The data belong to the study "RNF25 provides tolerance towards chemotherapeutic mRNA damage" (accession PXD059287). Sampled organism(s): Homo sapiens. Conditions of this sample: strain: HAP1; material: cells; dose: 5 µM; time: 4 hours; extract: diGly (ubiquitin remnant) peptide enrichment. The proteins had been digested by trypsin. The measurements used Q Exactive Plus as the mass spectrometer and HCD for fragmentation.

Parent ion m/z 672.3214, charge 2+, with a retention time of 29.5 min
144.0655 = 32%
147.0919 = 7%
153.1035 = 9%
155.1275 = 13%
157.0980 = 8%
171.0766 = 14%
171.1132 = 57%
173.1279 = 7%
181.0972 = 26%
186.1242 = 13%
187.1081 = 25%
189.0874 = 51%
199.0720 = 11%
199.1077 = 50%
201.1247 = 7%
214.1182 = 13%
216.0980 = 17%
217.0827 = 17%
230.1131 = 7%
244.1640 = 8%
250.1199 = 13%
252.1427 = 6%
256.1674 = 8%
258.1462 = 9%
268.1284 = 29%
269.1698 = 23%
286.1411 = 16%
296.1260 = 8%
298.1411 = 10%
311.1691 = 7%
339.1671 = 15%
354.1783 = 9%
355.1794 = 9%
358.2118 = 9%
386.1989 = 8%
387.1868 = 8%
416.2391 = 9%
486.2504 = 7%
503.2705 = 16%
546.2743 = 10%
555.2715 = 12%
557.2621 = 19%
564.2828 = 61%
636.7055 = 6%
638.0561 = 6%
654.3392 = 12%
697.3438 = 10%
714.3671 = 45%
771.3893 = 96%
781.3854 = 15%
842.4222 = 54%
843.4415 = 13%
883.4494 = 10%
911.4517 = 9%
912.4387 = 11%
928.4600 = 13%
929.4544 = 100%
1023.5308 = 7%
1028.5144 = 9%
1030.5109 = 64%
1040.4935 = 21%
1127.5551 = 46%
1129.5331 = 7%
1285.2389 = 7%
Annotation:
155.1275  y1+
269.1698  y2+
416.2391  y3+
503.2705  y4+
714.3671  y6+
771.3893  y7+
386.1989  y7++
842.4222  y8+
929.4544  y9+
1030.5109  y10+
1127.5551  y11+
564.2828  y11++
217.0827  b2+
252.1427  y2-NH3+
486.2504  y4-NH3+
697.3438  y6-NH3+
911.4517  y9-H2O+
912.4387  y9-NH3+
555.2715  y11-H2O++
199.0720  b2-H2O+
296.1260  b3-H2O+
189.0874  a2+
286.1411  a3+
171.1132  int(TP-CO)
181.0972  int(TP-H2O)
199.1077  int(TP)
216.0980  int(SAG)
387.1868  int(TPTS)
Candidate: DTPTSAGPNSFNK[+8.0142] (prob. 99%)
Mods: a heavy SILAC label on K13
Mass error: +2.8 ppm
Explained intensity: 67%
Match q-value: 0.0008
From protein: PEST proteolytic signal-containing nuclear protein (PCNP, Q8WW12)
Protein positions: 138-150
Observed mass: 1342.628 Da
Order taken from the database: D1-T2, P8-N9